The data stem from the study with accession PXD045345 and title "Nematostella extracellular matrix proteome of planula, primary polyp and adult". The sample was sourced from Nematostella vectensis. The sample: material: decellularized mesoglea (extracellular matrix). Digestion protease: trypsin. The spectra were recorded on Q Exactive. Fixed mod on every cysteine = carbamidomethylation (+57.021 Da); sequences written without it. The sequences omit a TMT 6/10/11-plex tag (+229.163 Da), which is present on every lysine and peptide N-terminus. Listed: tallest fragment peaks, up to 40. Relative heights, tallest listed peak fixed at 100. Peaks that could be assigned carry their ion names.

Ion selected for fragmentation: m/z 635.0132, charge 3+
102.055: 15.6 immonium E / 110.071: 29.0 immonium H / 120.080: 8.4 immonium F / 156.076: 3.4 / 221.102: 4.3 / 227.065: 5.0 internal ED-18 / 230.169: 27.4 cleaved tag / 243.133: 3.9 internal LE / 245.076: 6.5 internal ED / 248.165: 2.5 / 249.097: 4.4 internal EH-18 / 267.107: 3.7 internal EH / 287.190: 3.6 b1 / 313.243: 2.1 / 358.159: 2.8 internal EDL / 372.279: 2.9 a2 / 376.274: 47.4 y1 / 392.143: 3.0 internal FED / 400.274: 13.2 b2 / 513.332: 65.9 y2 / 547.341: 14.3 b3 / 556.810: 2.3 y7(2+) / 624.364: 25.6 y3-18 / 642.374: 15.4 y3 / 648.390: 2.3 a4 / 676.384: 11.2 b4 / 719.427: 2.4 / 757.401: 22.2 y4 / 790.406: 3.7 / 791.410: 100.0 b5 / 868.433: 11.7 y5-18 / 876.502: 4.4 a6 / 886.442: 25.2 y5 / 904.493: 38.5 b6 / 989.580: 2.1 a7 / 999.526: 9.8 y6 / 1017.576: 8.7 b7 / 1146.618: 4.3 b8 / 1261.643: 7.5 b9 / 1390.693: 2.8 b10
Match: GLFEDLLEDEHK
Probability: 99%
Runners-up: nothing close
Explained intensity: 97%
Bonds covered: 11 of 11
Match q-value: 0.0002
Species: Nematostella vectensis
Measured neutral mass: 1902.018 Da
Residues the ladder does not order: none